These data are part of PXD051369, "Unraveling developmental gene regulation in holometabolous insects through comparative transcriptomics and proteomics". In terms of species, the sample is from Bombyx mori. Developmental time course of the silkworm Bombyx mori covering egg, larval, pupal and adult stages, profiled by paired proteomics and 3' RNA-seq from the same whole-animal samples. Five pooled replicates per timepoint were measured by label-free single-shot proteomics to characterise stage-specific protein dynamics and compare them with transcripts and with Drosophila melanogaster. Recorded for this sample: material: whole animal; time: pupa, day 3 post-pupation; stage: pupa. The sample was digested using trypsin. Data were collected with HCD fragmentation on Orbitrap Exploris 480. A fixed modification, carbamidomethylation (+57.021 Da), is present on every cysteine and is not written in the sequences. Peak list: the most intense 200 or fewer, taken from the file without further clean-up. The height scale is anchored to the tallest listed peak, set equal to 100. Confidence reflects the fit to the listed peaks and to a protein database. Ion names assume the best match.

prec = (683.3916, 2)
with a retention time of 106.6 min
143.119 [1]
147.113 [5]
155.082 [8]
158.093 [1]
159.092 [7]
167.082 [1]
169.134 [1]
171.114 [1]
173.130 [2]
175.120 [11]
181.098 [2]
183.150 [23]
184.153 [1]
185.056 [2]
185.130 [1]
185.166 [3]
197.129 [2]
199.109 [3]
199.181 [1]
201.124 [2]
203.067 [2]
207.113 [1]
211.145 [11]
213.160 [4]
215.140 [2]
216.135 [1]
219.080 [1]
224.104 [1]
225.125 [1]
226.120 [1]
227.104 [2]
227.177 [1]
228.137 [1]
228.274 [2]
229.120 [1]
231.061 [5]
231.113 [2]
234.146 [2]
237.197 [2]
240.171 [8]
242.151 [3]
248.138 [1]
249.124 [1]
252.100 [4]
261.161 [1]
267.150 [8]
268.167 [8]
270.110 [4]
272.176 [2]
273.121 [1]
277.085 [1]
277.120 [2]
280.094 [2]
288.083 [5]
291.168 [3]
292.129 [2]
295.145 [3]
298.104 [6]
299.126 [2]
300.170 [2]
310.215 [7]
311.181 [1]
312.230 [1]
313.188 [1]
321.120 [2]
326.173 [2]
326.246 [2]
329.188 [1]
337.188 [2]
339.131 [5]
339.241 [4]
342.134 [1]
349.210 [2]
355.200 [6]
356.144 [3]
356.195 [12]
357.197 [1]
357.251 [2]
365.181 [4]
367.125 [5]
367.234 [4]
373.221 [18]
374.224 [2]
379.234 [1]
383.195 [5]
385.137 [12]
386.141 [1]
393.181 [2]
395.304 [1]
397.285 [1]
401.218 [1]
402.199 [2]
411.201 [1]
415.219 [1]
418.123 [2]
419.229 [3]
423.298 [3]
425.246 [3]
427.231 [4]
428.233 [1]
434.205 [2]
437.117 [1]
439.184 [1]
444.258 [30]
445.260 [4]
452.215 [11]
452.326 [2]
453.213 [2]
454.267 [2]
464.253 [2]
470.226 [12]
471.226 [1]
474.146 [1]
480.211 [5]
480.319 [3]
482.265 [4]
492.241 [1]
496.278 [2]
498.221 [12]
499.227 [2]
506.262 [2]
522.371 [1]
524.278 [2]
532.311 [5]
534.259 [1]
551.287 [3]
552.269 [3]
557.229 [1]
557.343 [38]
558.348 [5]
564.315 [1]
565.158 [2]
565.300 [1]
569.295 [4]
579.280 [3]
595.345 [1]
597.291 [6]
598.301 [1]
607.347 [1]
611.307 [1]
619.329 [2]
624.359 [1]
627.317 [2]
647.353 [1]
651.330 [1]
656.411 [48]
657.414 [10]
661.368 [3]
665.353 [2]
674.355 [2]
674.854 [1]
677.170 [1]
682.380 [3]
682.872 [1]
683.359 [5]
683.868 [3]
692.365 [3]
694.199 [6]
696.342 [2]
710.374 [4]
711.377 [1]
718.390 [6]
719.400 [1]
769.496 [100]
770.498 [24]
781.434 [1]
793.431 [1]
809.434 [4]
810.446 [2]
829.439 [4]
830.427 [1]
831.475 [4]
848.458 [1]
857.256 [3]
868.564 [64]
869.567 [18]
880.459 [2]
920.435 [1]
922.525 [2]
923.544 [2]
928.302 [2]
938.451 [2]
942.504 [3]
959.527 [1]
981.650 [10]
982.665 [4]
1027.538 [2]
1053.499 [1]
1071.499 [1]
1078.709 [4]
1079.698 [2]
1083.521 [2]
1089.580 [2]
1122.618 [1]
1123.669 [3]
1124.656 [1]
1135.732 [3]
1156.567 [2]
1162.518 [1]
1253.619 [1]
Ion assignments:
ion	m/z
y1 +R	175.120
y3 +PT	373.221
y4 +A	444.258
y5 +L	557.343
y6 +V	656.411
y7 +L	769.496
y8 +V	868.564
y9 +I	981.650
y10 +P	1078.709
y11 +G	1135.732
b2 +DD	231.061
b3 +G	288.083
b4 +P	385.137
b5 +I	498.221
b6 +V	597.291
b7 +L	710.374
b9 +VL	922.525
y1-NH3	158.093
y3-NH3	356.195
y4-NH3	427.231
b4-H2O	367.125
b5-H2O	480.211
b6-H2O	579.280
b7-H2O	692.365
a2	203.067
a5	470.226
a6	569.295
a7	682.380
internal GP	155.082
internal PT-CO	171.114
internal PT-H2O	181.098
internal PI-CO	183.150
internal LA	185.130
internal IV-CO	185.166
internal PT	199.109
internal PI	211.145
internal IV	213.160
internal GPI	268.167
internal DGP	270.110
internal PIV	310.215
internal VLV	312.230
internal IVL	326.246
internal GPIV	367.234
internal DGPI	383.195
internal LVLA	397.285
internal PIVL	423.298
internal PIVLV	522.371
internal PI-CO M+1	184.153
y3-NH3 M+1	357.197
y3 M+1	374.224
b4 M+1	386.141
y4-NH3 M+1	428.233
y4 M+1	445.260
a5 M+1	471.226
b5 M+1	499.227
y5 M+1	558.348
y6 M+1	657.414
b7 M+1	711.377
y7 M+1	770.498
y8 M+1	869.567
Sequences that fit:
- DDGPIVLVLAPTR (0.99)
Modified residues: none | Formula: C61H104N16O19 | Theoretical neutral mass: 1364.7664 Da | Explained intensity: 65% | Backbone bonds with an ion: 10 of 12 | Observed mass: 1364.769 Da | Order not fixed by the main ion series: P11-T12